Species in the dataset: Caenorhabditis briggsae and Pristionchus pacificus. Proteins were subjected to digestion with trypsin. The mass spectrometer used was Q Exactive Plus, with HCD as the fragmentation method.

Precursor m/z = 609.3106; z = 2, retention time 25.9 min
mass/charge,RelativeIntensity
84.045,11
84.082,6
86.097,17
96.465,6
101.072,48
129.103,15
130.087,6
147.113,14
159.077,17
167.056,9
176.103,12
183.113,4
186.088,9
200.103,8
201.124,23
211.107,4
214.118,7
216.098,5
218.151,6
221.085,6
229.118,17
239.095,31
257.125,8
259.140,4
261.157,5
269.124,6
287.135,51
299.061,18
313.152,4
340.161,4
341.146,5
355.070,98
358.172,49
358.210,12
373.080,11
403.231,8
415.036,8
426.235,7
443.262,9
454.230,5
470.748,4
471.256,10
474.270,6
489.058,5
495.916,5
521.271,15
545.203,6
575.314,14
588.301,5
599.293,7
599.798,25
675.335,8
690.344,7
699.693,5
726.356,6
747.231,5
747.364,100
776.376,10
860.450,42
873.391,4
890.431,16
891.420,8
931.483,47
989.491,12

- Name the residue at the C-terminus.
  Lysine, i.e. K.

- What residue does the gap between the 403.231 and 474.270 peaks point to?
  With a residue mass of 71.037, alanine (A) matches the gap of 71.039.

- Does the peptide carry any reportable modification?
  No, there is none to report.

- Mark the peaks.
  84.045 → Imm-Q-NH3
84.082 → Imm-K-NH3
86.097 → Imm-L/I
101.072 → Imm-Q
129.103 → y1-H2O
130.087 → y1-NH3
147.113 → y1
159.077 → b2
186.088 → int. GQ
200.103 → int. QA
201.124 → y2-NH3
218.151 → y2
257.125 → int. GQA
259.140 → a3
269.124 → b3-H2O
287.135 → b3
340.161 → b4-H2O
341.146 → b4-NH3
358.172 → b4
403.231 → y4
443.262 → a5
454.230 → b5-NH3
471.256 → b5
474.270 → y5
521.271 → y11-H2O++
575.314 → y6
690.344 → y7
747.364 → y8
860.450 → y9
931.483 → y10

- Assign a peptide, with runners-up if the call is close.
  TGQAIGDTANAAK, 0.99

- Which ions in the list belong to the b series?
  b2, b3, b4 and b5.

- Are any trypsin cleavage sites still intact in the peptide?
  None present.

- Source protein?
  Lea-1 (WBGene00276167, A0A2A6CT96, Pristionchus pacificus), residues 499 to 511.

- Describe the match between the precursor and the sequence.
  A theoretical m/z of 609.3097 puts the error at +1.5 ppm.